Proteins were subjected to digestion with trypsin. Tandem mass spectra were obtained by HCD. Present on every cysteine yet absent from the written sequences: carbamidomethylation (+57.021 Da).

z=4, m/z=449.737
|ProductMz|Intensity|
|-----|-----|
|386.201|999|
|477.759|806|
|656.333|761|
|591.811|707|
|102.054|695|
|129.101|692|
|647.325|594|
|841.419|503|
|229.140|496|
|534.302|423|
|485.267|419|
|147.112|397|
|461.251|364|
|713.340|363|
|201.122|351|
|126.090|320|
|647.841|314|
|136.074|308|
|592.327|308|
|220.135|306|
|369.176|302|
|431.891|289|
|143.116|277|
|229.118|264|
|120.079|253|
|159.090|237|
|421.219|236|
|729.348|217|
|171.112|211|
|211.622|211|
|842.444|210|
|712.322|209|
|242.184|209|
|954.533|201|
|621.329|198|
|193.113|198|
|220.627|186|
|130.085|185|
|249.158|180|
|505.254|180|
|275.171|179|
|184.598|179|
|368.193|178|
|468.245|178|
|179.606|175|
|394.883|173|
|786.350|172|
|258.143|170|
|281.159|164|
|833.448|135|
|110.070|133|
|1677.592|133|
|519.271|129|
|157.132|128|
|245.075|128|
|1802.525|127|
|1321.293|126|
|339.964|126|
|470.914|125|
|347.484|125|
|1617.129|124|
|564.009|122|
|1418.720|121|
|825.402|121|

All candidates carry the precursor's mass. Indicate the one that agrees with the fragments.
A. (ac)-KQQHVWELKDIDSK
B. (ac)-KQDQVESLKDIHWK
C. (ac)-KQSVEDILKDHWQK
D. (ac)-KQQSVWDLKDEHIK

C, namely (ac)-KQSVEDILKDHWQK. Matched b and y ion counts: 3 for A, 3 for B, 18 for C and 3 for D.

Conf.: 99%
Fragment assignments: y1 147.112 | y2 275.171 | y3 461.251 | y5 713.340 | y6 841.419 | y6^2+ 421.219 | y7 954.533 | y7^2+ 477.759 | y8^2+ 534.302 | y9^2+ 591.811 | y9^3+ 394.883 | y10^2+ 656.333 | y11^3+ 470.914 | b1 171.112 | b3 386.201 | b4 485.267 | b6 729.348 | b13^2+ 825.402 | y1-H2O 129.101 | y1-NH3 130.085 | y2-NH3 258.143 | y10-H2O^2+ 647.325 | b2-H2O 281.159 | b3-H2O 368.193 | b3-NH3 369.176 | b3-H2O^2+ 184.598 | b4-NH3 468.245 | b6-NH3 712.322 | a1 143.116 | int VE-CO 201.122 | int VE 229.118 | int LK 242.184 | int ED 245.075 | imm. E 102.054 | imm. H 110.070 | imm. W 159.090